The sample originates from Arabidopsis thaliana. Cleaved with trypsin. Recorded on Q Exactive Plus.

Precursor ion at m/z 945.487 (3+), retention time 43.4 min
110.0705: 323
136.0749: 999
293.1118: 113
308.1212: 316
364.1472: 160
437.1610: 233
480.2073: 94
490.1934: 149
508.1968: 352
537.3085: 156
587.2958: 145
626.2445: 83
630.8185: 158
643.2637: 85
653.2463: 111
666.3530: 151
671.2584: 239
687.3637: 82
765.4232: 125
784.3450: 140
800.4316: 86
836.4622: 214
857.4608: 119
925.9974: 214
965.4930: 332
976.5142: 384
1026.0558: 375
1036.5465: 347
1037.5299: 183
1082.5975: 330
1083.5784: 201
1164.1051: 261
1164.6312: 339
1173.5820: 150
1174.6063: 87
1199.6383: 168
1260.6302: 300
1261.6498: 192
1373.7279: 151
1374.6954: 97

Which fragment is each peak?
* 537.3085 = y4
* 666.3530 = y5 +E
* 765.4232 = y6 +V
* 836.4622 = y7 +A
* 965.4930 = y8 +E
* 1036.5465 = y9 +A
* 1173.5820 = y10 +H
* 587.2958 = y10++
* 1260.6302 = y11 +S
* 630.8185 = y11++
* 1373.7279 = y12 +I
* 687.3637 = y12++
* 800.4316 = y14++ +LL
* 857.4608 = y15++ +N
* 925.9974 = y16++ +H
* 976.5142 = y17++ +T
* 1026.0558 = y18++ +V
* 1082.5975 = y19++ +L
* 1164.1051 = y20++ +Y
* 1199.6383 = y21++ +A
* 308.1212 = b3 +SGY
* 437.1610 = b4 +E
* 508.1968 = b5 +A
* 671.2584 = b6 +Y
* 784.3450 = b7 +L
* 490.1934 = b5-H2O
* 653.2463 = b6-H2O
* 480.2073 = a5
* 643.2637 = a6
* 293.1118 = YE internal
* 364.1472 = YEA internal
* 110.0705 = immonium H
* 136.0749 = immonium Y

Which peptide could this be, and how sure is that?
SGYEAYLVTHNLLISHAEAVEAYRK (99%)